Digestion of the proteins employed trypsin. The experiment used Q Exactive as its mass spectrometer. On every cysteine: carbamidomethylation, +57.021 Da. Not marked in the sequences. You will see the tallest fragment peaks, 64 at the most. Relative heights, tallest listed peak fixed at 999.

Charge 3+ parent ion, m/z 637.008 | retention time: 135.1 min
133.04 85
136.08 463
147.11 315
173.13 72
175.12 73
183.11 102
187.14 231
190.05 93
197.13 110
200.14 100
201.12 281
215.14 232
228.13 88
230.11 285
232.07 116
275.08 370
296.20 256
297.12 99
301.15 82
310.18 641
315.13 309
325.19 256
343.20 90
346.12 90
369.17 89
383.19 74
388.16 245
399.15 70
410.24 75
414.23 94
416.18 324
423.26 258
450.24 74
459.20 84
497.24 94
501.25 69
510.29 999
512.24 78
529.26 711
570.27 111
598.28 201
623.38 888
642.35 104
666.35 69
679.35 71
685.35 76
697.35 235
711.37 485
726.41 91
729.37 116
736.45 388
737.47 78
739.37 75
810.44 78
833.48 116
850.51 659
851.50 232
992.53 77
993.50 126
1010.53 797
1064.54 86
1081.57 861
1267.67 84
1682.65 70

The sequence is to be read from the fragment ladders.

The neutral mass calculated from the precursor m/z 637.008 and charge 3+ is 1908.002 Da.

y ions, from the C-terminus, starting at water plus a proton (19.018):
y1 147.11: +128.09 = K
y2 310.18: +163.07 = Y
y3 423.26: +113.08 = L/I
y4 510.29: +87.03 = S
y5 623.38: +113.09 = L/I
y6 736.45: +113.07 = L/I
y7 850.51: +114.06 = N
y8 1010.53: +160.02 = C(+57.02)
y9 1081.57: +71.04 = A
y11 1267.67: +186.10 = possibly S + V (order not shown)
Step from the last y ion to MH+: 641.34 = residues not identified by this step

The b-ion series, read from the N-terminus, with a start of 1.007 (one proton):
b2 215.14: +214.13 = possibly L/I + T (order not shown)
b3 343.20: +128.06 = Q
b4 414.23: +71.03 = A
b5 529.26: +115.03 = D
b6 642.35: +113.09 = L/I
b7 729.37: +87.02 = S

The complement of y 1081.57 lies 99.08 from b 729.37: V

Reading, N- to C-terminus: <gap 214.13>QADLSVACNLLSLYK (unresolved stretches are given as masses). L = Leu or Ile.

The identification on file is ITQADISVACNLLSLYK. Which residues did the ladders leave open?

The gap of 214.13 is IT, calculated 214.132.
Its calculated mass is 1908.003 Da, and the precursor gives 1908.002.

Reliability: firm, 99%
Peak assignments: immonium C(cam) at 133.04, immonium Y at 136.08, y1 at 147.11, int IS-CO at 173.13, int IS-H2O at 183.11, a2 at 187.14, b2-H2O at 197.13, int NL-CO at 200.14, int IS at 201.12, b2 at 215.14, int NL at 228.13, int TQ at 230.11, int AC at 232.07, int CN at 275.08, int TQA at 301.15, y2 at 310.18, int QAD at 315.13, b3-H2O at 325.19, b3 at 343.20, int ACN at 346.12, int CNL at 388.16, b4 at 414.23, int TQAD at 416.18, y3 at 423.26, int ACNL at 459.20, y4 at 510.29, b5-NH3 at 512.24, b5 at 529.26, y5 at 623.38, b6 at 642.35, b7-H2O at 711.37, b7 at 729.37, y6 at 736.45, b8-H2O at 810.44, y7-NH3 at 833.48, y7 at 850.51, y8-H2O at 992.53, y8-NH3 at 993.50, y8 at 1010.53, y9-NH3 at 1064.54, y9 at 1081.57, y11 at 1267.67